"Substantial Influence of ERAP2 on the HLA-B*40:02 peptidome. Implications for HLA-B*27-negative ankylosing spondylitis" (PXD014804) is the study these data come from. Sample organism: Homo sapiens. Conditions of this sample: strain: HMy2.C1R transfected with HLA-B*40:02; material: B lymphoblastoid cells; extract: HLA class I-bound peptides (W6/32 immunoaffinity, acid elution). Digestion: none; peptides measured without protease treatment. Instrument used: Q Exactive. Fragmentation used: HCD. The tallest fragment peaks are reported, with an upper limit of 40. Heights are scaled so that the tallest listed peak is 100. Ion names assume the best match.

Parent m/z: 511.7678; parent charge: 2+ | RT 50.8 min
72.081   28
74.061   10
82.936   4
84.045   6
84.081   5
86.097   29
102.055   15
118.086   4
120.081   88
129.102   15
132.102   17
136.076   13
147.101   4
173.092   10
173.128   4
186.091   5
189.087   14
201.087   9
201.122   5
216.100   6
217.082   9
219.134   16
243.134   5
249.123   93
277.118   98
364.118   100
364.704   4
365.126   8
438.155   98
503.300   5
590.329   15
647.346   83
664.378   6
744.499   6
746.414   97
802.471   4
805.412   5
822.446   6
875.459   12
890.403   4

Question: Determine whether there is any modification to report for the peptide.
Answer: The answer is no.

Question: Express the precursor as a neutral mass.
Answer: Neutral mass: 1021.521 Da; formula: (m/z − 1.00728) × 2.

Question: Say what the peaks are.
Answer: 132.102 y1 +L, 590.329 y5, 647.346 y6 +G, 746.414 y7 +V, 875.459 y8 +E, 277.118 b2 +FE, 243.134 y2-17, 364.704 y7-18^2, 249.123 a2, 72.081 V immonium, 84.045 E-18 immonium, 86.097 L/I immonium, 102.055 E immonium, 120.081 F immonium

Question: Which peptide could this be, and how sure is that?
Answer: FEVGSSRQL
Estimated confidence: 99%

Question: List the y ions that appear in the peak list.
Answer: y1, y5, y6, y7 and y8.

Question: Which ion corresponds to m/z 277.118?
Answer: The peak at m/z 277.118 comes from b2, that is, the first 2 residues (FE), charge 1+.

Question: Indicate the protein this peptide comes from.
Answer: Anamorsin (CIAPIN1, Q6FI81), residues 166 to 174.